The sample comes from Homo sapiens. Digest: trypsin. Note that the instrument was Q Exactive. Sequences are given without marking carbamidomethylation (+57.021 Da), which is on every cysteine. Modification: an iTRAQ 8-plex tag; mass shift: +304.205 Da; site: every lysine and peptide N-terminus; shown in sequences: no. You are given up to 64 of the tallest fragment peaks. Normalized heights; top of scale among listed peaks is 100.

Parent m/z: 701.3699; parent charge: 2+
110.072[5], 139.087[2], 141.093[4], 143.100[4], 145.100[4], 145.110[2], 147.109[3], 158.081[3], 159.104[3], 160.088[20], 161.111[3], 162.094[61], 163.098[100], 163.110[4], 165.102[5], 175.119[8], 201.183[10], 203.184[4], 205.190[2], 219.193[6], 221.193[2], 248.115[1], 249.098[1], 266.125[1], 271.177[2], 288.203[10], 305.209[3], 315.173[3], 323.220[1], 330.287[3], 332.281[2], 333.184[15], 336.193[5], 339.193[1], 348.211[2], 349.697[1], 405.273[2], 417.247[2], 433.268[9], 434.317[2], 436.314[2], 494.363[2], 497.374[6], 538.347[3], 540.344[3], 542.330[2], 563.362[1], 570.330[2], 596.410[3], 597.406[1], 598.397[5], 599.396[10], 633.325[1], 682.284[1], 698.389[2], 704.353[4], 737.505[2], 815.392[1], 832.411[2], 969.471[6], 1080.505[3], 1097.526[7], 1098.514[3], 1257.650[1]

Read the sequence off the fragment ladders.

From precursor m/z 701.3699 and charge 2+, the neutral mass comes to 1400.725 Da.

Series: y; read from: C-terminus; start: water plus a proton (19.018):
y1 175.119: +156.101 = R
y2 288.203: +113.084 = L/I
y3 417.247: +129.044 = E
y5 633.325: +216.078 = a gap that could be D + T, or E + S
y6 704.353: +71.028 = A
y7 832.411: +128.058 = Q
y8 969.471: +137.060 = H
Mass difference, last y ion to MH+: 432.26 = Q with the terminal +304.21

Here is the b series, read from the N-terminus and starting from a proton (1.007):
b1 433.268: +432.261 = Q with the terminal +304.21
b2 570.330: +137.062 = H
b3 698.389: +128.059 = Q

These singly charged ions give only part of the sequence: QHQA[gap 216.078]ELR. L = Leu or Ile.

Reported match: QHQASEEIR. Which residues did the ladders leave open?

216.078 = SE (calculated 216.075)
Whole peptide: calculated 1400.731 Da, measured 1400.725.

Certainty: 0.99
Fragment assignments:
175.119: y1
288.203: y2
417.247: y3
633.325: y5
704.353: y6
832.411: y7
969.471: y8
433.268: b1
570.330: b2
698.389: b3
271.177: y2-NH3
815.392: y7-NH3
1097.526: b7-NH3
405.273: a1
542.330: a2
110.072: H immonium